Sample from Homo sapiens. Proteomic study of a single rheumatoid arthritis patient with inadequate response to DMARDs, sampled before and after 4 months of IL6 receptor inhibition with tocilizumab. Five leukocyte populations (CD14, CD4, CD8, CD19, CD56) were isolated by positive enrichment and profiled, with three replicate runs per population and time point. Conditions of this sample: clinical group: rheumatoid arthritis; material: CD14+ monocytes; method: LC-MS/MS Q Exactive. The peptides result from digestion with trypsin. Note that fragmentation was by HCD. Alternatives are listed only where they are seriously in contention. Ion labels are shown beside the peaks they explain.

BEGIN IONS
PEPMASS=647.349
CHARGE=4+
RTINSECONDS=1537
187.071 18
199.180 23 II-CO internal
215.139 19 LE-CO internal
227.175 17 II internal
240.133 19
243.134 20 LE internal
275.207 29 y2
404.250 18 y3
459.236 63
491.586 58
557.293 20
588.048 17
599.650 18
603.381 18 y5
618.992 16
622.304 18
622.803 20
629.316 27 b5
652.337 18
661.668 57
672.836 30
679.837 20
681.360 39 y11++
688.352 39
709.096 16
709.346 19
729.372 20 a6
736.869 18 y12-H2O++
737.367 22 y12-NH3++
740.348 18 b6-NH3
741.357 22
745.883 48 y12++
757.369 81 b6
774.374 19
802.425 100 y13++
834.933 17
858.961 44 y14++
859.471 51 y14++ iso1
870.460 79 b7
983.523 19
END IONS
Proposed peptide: KLEEEQIILEDQNC(+57.02)KLAKEKK
Assignment confidence: 0.90
Modifications: carbamidomethylation on C14 | Chemical formula: C111H192N30O38S | Explained intensity: 56% | Protein: Myosin-9 (MYH9, P35579) | Position in protein: 975-995